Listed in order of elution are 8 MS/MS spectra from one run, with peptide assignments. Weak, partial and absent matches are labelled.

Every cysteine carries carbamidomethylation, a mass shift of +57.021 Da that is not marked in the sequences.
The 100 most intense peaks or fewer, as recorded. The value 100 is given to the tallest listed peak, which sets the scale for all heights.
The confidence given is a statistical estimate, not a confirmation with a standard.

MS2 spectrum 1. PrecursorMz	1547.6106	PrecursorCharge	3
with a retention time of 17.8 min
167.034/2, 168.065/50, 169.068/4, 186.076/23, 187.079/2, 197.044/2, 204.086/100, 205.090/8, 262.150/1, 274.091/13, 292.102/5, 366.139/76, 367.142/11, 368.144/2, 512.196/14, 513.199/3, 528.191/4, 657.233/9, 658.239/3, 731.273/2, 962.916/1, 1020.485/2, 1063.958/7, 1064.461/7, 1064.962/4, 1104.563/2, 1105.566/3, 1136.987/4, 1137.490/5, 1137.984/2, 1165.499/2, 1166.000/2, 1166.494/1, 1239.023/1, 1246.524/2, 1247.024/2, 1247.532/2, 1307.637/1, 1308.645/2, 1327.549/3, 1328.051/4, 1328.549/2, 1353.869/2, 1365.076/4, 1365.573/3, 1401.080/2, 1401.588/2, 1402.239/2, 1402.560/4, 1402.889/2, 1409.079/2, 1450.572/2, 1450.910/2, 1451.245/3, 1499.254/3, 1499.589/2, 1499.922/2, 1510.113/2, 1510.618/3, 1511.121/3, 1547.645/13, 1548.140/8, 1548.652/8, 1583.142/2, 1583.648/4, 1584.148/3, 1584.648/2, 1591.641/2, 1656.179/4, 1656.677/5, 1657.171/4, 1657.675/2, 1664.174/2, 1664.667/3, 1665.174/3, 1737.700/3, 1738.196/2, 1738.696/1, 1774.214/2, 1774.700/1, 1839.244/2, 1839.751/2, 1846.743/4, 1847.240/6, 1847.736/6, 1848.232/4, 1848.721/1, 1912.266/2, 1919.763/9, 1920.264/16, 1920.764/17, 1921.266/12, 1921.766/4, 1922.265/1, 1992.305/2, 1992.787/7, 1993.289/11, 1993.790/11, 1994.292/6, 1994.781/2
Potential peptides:
* NSGLYTCQAN[+2715.9626]NSASGHSR with an M+1 precursor, probability 90%
PTMs: an N-glycan of composition HexNAc5Hex6Fuc1NeuAc2 on N10
Molecular formula: C179H287N35O105S
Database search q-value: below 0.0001
Stretches of unproven order: N1-H16, S17-R18
Assignments: 204.09 [ox HexNAc]; 366.14 [ox HexHexNAc]; 168.07 [ox HexNAc-2H2O]; 186.08 [ox HexNAc-H2O]; 512.20 [ox HexHexNAcFuc]; 274.09 [ox NeuAc-H2O]; 367.14 [ox HexHexNAc iso1]; 657.23 [ox HexHexNAcNeuAc]; 205.09 [ox HexNAc iso1]; 1063.96 [Y1^2]; 1064.46 [Y1^2 iso1]; 292.10 [ox NeuAc]; 1137.49 [Y1+Fuc^2 iso1]; 528.19 [ox Hex2HexNAc]; 1064.96 [Y1^2 iso2]; 1136.99 [Y1+Fuc^2]; 1328.05 [Y4^2 iso1]; 169.07 [ox HexNAc-2H2O iso1]; 513.20 [ox HexHexNAcFuc iso1]; 658.24 [ox HexHexNAcNeuAc iso1]; 1327.55 [Y4^2]; 1328.55 [Y4^2 iso2]; 368.14 [ox HexHexNAc iso2]; 1166.00 [Y2^2 iso1]; 1246.52 [Y3^2]; 1247.02 [Y3^2 iso1]; 187.08 [ox HexNAc-H2O iso1]; 1165.50 [Y2^2]; 1247.53 [Y3^2 iso2]; 1137.98 [Y1+Fuc^2 iso2]; 262.15 [y(2)]; 1166.49 [Y2^2 iso2]

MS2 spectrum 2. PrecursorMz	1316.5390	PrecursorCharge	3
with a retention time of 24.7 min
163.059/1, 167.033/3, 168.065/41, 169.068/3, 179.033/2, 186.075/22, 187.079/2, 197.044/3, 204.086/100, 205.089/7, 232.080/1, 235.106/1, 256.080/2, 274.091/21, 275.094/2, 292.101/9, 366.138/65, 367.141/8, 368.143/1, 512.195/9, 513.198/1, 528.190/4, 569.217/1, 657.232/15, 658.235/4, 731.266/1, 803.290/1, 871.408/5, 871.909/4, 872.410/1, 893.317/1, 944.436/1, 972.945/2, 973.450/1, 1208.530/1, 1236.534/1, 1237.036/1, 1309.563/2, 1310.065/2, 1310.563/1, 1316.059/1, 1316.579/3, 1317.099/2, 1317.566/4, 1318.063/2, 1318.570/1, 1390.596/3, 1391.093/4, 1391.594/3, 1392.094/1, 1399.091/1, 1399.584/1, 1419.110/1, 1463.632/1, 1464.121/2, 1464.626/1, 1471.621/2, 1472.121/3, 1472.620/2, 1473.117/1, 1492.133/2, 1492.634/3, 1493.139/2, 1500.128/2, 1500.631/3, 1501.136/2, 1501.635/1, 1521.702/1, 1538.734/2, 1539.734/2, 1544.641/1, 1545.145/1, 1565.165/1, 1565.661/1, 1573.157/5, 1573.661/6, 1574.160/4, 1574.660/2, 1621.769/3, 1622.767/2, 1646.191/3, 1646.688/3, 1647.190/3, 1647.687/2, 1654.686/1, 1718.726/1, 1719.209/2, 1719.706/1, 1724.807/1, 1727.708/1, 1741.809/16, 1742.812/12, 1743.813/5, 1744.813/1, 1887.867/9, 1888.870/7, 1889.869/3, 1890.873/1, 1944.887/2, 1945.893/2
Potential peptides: unassigned

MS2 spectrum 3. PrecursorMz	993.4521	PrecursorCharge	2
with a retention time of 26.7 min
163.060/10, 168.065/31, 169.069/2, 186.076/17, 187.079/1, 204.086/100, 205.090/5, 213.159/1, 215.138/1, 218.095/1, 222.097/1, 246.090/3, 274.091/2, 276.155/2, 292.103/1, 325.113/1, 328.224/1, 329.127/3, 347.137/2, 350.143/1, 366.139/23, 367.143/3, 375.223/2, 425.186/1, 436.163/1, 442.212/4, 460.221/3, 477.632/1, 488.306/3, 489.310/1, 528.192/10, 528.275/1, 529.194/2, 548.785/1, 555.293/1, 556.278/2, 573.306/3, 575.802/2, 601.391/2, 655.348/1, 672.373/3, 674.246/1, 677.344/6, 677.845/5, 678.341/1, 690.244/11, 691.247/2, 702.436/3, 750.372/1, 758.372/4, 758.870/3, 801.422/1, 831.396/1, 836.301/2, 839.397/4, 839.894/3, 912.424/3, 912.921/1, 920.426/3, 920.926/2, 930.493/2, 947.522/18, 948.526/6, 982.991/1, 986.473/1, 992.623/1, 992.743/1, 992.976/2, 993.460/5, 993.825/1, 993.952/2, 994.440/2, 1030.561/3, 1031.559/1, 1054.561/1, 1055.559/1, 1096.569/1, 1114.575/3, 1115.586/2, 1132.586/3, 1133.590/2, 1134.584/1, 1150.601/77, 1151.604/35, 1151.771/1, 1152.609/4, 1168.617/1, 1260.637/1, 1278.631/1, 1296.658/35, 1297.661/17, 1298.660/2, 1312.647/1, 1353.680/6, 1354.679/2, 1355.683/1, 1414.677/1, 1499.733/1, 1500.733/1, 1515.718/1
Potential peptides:
* NMTLLVEK, glycosylated (about 1038 Da of glycan, composition uncertain), probability 90%
Assignments: 204.09 [ox HexNAc]; 1150.60 [Y1]; 1296.66 [Y1+Fuc]; 1151.60 [Y1 iso1]; 168.07 [ox HexNAc-2H2O]; 366.14 [ox HexHexNAc]; 947.52 [Y0]; 186.08 [ox HexNAc-H2O]; 1297.66 [Y1+Fuc iso1]; 528.19 [ox Hex2HexNAc]; 677.34 [Y2^2]; 1353.68 [Y2]; 948.53 [Y0 iso1]; 205.09 [ox HexNAc iso1]; 677.85 [Y2^2 iso1]; 442.21 [b(4)-18]; 1152.61 [Y1 iso2]; 758.37 [Y3^2]; 839.40 [Y4^2]; 488.31 [y(4)]; 839.89 [Y4^2 iso1]; 329.13 [b(3)-18]; 702.44 [y(6)]; 573.31 [b(5)]; 460.22 [b(4)]; 758.87 [Y3^2 iso1]; 246.09 [b(2)]; 367.14 [ox HexHexNAc iso1]; 672.37 [b(6)]; 920.43 [Y5^2]; 1298.66 [Y1+Fuc iso2]; 1354.68 [Y2 iso1]; 276.16 [y(2)]; 375.22 [y(3)]; 169.07 [ox HexNAc-2H2O iso1]; 529.19 [ox Hex2HexNAc iso1]; 601.39 [y(5)]; 347.14 [b(3)]; 920.93 [Y5^2 iso1]; 575.80 [Y1^2]; 556.28 [b(5)-17]; 1499.73 [Y2+Fuc]; 1500.73 [Y2+Fuc iso1]; 187.08 [ox HexNAc-H2O iso1]; 655.35 [b(6)-17]; 1515.72 [Y3]; 750.37 [Y2+Fuc^2]; 215.14 [TL internal]; 1355.68 [Y2 iso2]; 678.34 [Y2^2 iso2]; 489.31 [y(4) iso1]; 213.16 [LV internal]; 328.22 [TLL internal]

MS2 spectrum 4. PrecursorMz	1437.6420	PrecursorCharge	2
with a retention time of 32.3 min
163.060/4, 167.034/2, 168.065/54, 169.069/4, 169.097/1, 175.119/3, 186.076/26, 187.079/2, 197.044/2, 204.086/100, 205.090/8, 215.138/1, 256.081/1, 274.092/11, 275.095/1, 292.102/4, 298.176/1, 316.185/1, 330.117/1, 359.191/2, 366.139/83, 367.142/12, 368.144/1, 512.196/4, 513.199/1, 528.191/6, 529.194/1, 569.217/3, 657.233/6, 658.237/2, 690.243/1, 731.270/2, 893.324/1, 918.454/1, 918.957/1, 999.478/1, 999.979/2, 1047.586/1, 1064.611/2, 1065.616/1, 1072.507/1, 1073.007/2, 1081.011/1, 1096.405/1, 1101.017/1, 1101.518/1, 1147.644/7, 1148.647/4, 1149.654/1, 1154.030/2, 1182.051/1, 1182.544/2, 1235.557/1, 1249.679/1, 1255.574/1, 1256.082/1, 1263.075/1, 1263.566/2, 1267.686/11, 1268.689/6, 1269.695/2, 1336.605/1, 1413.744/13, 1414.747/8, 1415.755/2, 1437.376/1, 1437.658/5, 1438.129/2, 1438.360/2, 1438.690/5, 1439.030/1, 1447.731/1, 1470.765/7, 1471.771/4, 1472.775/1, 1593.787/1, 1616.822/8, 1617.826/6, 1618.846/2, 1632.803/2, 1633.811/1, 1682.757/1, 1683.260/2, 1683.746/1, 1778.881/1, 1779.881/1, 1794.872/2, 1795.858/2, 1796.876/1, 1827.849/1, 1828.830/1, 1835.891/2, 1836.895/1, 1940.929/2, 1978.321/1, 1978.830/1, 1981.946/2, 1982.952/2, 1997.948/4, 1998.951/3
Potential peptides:
* TLTLFNVTR with an N-glycan of about 1810 Da, composition not settled, probability 90%
Assignments: 204.09 [ox HexNAc]; 366.14 [ox HexHexNAc]; 168.07 [ox HexNAc-2H2O]; 186.08 [ox HexNAc-H2O]; 1413.74 [Y1+Fuc]; 367.14 [ox HexHexNAc iso1]; 1267.69 [Y1]; 205.09 [ox HexNAc iso1]; 1414.75 [Y1+Fuc iso1]; 1616.82 [Y2+Fuc]; 1470.77 [Y2]; 1268.69 [Y1 iso1]; 1617.83 [Y2+Fuc iso1]; 528.19 [ox Hex2HexNAc]; 512.20 [ox HexHexNAcFuc]; 1471.77 [Y2 iso1]; 169.07 [ox HexNAc-2H2O iso1]; 175.12 [y(1)]; 1415.76 [Y1+Fuc iso2]; 1064.61 [Y0]; 187.08 [ox HexNAc-H2O iso1]; 1794.87 [Y4]; 1632.80 [Y3]; 1269.70 [Y1 iso2]; 316.19 [b(3)]; 1633.81 [Y3 iso1]; 529.19 [ox Hex2HexNAc iso1]; 368.14 [ox HexHexNAc iso2]; 215.14 [b(2)]; 1472.78 [Y2 iso2]; 1065.62 [Y0 iso1]; 513.20 [ox HexHexNAcFuc iso1]

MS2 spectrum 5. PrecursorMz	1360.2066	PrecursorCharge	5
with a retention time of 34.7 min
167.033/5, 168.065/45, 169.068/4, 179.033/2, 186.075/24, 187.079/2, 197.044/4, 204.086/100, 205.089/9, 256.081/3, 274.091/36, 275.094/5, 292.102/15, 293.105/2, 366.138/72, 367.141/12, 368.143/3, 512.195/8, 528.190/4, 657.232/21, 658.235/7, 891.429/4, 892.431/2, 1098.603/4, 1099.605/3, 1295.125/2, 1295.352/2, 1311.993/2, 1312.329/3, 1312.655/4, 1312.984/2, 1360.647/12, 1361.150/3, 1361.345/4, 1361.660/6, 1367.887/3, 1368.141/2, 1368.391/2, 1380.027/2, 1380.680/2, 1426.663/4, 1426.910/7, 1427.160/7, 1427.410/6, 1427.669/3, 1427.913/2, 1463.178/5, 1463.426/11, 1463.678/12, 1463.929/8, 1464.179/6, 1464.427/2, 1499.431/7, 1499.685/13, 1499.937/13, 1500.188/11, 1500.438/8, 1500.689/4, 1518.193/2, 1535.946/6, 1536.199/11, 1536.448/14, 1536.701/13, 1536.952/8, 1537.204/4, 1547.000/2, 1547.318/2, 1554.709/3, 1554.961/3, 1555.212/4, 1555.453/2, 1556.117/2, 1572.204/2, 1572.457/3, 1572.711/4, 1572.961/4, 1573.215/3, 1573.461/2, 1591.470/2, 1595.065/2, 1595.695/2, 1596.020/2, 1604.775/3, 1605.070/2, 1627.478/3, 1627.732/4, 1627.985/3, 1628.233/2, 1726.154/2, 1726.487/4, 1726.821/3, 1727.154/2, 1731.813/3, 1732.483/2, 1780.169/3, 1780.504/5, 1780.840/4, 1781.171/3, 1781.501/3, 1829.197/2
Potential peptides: unidentified

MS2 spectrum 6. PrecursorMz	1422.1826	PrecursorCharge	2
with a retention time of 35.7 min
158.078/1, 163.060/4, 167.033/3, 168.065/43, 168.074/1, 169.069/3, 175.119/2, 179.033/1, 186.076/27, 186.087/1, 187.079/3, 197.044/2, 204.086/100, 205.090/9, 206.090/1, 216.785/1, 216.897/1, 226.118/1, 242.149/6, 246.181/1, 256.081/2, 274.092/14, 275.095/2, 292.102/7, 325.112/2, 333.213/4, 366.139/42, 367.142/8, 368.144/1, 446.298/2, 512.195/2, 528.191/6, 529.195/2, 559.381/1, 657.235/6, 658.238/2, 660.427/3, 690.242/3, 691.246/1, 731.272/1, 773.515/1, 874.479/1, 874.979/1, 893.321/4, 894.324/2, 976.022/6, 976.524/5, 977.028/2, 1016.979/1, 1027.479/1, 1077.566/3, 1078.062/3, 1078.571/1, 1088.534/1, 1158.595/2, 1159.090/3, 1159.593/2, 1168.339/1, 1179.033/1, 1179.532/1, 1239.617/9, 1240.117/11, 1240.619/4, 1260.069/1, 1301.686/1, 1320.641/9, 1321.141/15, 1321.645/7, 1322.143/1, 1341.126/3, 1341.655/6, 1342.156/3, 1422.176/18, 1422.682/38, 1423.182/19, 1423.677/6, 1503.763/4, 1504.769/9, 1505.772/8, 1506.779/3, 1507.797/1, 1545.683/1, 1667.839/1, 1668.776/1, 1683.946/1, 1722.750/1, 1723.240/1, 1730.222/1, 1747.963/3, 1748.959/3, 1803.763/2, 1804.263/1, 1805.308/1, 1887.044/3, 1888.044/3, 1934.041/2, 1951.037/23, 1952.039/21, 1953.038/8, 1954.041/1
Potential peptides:
* LQLSNGNM[+15.9949]TLTLLSVK, glycosylated (about 1095 Da of glycan, composition uncertain), probability 90%
Assignments: 204.09 [ox HexNAc]; 168.07 [ox HexNAc-2H2O]; 366.14 [ox HexHexNAc]; 1422.68 [precursor^2 iso1]; 186.08 [ox HexNAc-H2O]; 1951.04 [Y1]; 1952.04 [Y1 iso1]; 1423.18 [precursor^2 iso2]; 1422.18 [precursor^2]; 1321.14 [Y5^2 iso1]; 1240.12 [Y4^2 iso1]; 1320.64 [Y5^2]; 1239.62 [Y4^2]; 205.09 [ox HexNAc iso1]; 1953.04 [Y1 iso2]; 367.14 [ox HexHexNAc iso1]; 1321.65 [Y5^2 iso2]; 976.02 [Y1^2]; 242.15 [b(2)]; 1423.68 [precursor^2 iso3]; 528.19 [ox Hex2HexNAc]; 976.52 [Y1^2 iso1]; 1240.62 [Y4^2 iso2]; 333.21 [y(3)]; 1747.96 [Y0]; 169.07 [ox HexNAc-2H2O iso1]; 1159.09 [Y3^2 iso1]; 1748.96 [Y0 iso1]; 1077.57 [Y2^2]; 187.08 [ox HexNAc-H2O iso1]; 660.43 [y(6)]; 1078.06 [Y2^2 iso1]; 1158.60 [Y3^2]; 1159.59 [Y3^2 iso2]; 446.30 [y(4)]; 977.03 [Y1^2 iso2]; 529.20 [ox Hex2HexNAc iso1]; 368.14 [ox HexHexNAc iso2]; 246.18 [y(2)]; 559.38 [y(5)]; 1322.14 [Y5^2 iso3]; 1954.04 [Y1 iso3]; 1078.57 [Y2^2 iso2]; 874.48 [Y0^2]; 874.98 [Y0^2 iso1]

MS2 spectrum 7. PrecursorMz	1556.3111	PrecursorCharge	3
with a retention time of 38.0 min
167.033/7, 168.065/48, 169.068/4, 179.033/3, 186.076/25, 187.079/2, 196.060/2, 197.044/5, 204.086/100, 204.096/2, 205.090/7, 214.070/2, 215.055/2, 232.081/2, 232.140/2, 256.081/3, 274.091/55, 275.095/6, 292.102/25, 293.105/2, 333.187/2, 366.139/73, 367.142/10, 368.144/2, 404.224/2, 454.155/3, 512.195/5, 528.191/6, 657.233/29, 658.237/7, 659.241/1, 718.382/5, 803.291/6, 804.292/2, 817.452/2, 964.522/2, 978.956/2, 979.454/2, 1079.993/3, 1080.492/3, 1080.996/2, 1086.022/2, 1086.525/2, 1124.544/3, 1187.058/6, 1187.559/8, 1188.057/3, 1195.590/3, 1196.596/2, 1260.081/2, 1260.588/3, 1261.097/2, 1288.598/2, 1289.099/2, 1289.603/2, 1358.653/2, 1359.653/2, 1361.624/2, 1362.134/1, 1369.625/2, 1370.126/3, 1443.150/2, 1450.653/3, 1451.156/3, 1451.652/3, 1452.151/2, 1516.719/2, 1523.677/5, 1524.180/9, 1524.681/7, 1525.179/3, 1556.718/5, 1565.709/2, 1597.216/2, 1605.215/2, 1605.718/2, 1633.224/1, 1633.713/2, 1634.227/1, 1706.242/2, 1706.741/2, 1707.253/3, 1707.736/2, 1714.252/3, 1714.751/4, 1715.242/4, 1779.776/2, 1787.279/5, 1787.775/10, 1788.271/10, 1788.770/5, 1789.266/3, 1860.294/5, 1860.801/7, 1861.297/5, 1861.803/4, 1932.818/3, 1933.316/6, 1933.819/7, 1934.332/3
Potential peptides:
* ITPNNNGTYACFVSNLATGR carrying about 2497 Da of N-glycan of unsettled composition, probability 90%
Assignments: 204.09 [ox HexNAc]; 366.14 [ox HexHexNAc]; 168.07 [ox HexNAc-2H2O]; 186.08 [ox HexNAc-H2O]; 367.14 [ox HexHexNAc iso1]; 1187.56 [Y1^2 iso1]; 205.09 [ox HexNAc iso1]; 528.19 [ox Hex2HexNAc]; 1187.06 [Y1^2]; 512.20 [ox HexHexNAcFuc]; 718.38 [y(7)]; 169.07 [ox HexNAc-2H2O iso1]; 1451.65 [Y4^2 iso2]; 1188.06 [Y1^2 iso2]; 1451.16 [Y4^2 iso1]; 1260.59 [Y1+Fuc^2 iso1]; 1450.65 [Y4^2]; 1195.59 [y(11)]; 1370.13 [Y3^2 iso1]; 1124.54 [y(10)]; 1452.15 [Y4^2 iso3]; 1260.08 [Y1+Fuc^2]; 1289.10 [Y2^2 iso1]; 404.22 [y(4)]; 1358.65 [y(12)]; 232.14 [y(2)]; 187.08 [ox HexNAc-H2O iso1]; 333.19 [y(3)]; 1361.62 [Y2+Fuc^2]; 1196.60 [y(11) iso1]; 1516.72 [y(14)]; 1261.10 [Y1+Fuc^2 iso2]; 368.14 [ox HexHexNAc iso2]; 1289.60 [Y2^2 iso2]; 964.52 [y(9)]; 1288.60 [Y2^2]; 1359.65 [y(12) iso1]; 817.45 [y(8)]; 1369.63 [Y3^2]; 1362.13 [Y2+Fuc^2 iso1]

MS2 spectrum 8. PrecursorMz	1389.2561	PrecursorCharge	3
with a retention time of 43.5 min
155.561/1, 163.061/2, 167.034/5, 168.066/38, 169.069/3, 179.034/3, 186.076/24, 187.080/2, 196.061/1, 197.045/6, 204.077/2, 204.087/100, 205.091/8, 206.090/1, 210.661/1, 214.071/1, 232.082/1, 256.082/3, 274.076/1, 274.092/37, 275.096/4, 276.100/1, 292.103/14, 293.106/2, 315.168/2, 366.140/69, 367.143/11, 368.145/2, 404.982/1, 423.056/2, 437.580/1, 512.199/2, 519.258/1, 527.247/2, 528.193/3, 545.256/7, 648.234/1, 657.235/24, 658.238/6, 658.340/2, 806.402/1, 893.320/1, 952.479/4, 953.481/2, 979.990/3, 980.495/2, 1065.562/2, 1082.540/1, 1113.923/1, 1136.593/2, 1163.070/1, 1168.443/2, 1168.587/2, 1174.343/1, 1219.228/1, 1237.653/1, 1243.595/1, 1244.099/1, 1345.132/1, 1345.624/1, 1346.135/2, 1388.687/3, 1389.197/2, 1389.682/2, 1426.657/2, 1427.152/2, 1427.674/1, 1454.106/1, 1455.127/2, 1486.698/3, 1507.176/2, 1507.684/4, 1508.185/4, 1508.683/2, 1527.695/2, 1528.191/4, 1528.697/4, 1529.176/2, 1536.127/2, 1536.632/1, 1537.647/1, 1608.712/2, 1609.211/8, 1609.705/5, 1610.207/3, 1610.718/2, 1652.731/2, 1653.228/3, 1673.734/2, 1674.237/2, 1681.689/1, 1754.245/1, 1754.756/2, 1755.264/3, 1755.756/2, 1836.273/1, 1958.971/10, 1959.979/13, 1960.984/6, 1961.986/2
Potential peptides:
* YLGNATAIFFLPDEGK with an N-glycan of about 2409 Da, composition not settled, taking the precursor as the M+1 isotope peak, probability 90%
Assignments: 204.09 [ox HexNAc]; 366.14 [ox HexHexNAc]; 168.07 [ox HexNAc-2H2O]; 274.09 [ox NeuAc-H2O]; 657.24 [ox HexHexNAcNeuAc]; 186.08 [ox HexNAc-H2O]; 292.10 [ox NeuAc]; 1959.98 [Y1 iso1]; 367.14 [ox HexHexNAc iso1]; 1958.97 [Y1]; 205.09 [ox HexNAc iso1]; 545.26 [y(5)]; 658.24 [ox HexHexNAcNeuAc iso1]; 1960.98 [Y1 iso2]; 952.48 [y(8)]; 275.10 [ox NeuAc-H2O iso1]; 528.19 [ox Hex2HexNAc]; 169.07 [ox HexNAc-2H2O iso1]; 979.99 [Y1^2]; 315.17 [y(3)-18]; 1961.99 [Y1 iso3]; 1065.56 [y(9)]; 980.50 [Y1^2 iso1]; 187.08 [ox HexNAc-H2O iso1]; 512.20 [ox HexHexNAcFuc]; 293.11 [ox NeuAc iso1]; 1136.59 [y(10)]; 527.25 [y(5)-18]; 658.34 [y(6)]; 953.48 [y(8) iso1]; 368.15 [ox HexHexNAc iso2]; 519.26 [b(5)]; 1243.60 [Y4^2]; 1244.10 [Y4^2 iso1]; 276.10 [ox NeuAc-H2O iso2]; 1237.65 [y(11)]

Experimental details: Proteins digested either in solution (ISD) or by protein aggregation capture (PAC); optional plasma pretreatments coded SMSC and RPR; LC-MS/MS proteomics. The enzyme used for digestion was trypsin. The method of fragmentation was HCD.